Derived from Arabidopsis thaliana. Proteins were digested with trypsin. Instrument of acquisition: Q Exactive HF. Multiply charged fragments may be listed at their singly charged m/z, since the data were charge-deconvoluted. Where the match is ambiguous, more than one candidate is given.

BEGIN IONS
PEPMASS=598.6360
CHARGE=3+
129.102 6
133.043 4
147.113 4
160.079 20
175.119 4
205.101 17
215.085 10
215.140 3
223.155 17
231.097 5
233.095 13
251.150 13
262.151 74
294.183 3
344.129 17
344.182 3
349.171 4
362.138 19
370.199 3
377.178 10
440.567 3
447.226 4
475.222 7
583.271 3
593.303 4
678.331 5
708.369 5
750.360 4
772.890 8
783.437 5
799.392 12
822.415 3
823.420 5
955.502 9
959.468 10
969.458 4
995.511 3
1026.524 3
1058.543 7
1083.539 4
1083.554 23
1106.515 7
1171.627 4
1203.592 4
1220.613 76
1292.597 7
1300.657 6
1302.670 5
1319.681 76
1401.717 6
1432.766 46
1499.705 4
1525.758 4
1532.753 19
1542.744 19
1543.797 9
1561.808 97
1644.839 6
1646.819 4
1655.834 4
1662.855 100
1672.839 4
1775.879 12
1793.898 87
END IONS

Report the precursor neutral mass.
1792.886 Da. Working: subtract the proton mass 1.00728 from the m/z, then multiply by 3.

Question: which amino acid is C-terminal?
Arginine, written R.

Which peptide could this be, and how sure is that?
MTEIVHQRPPIDDSR, probability 99%

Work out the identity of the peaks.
{"y1 +R": 175.119, "y2 +S": 262.151, "y3 +D": 377.178, "y7": 799.392, "y8 +R": 955.502, "y9 +Q": 1083.554, "y10 +H": 1220.613, "y11 +V": 1319.681, "y12 +I": 1432.766, "y13 +E": 1561.808, "y14 +T": 1662.855, "b2 +MT": 233.095, "b3 +E": 362.138, "b4 +I": 475.222, "b8": 995.511, "b13": 1532.753, "y10-NH3": 1203.592, "y12-NH3++": 708.369, "y13-H2O": 1543.797, "y13-NH3++": 772.890, "y14-H2O": 1644.839, "y14-NH3++": 823.420, "b2-H2O": 215.085, "b3-H2O": 344.129, "a2": 205.101, "a4": 447.226, "precursor": 1793.898, "int TE": 231.097, "int TEI": 344.182}

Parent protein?
Probable transcription factor At3g04930 (At3g04930, Q9CAV7), residues 121 to 135; it is shared, with other genes numbering 7.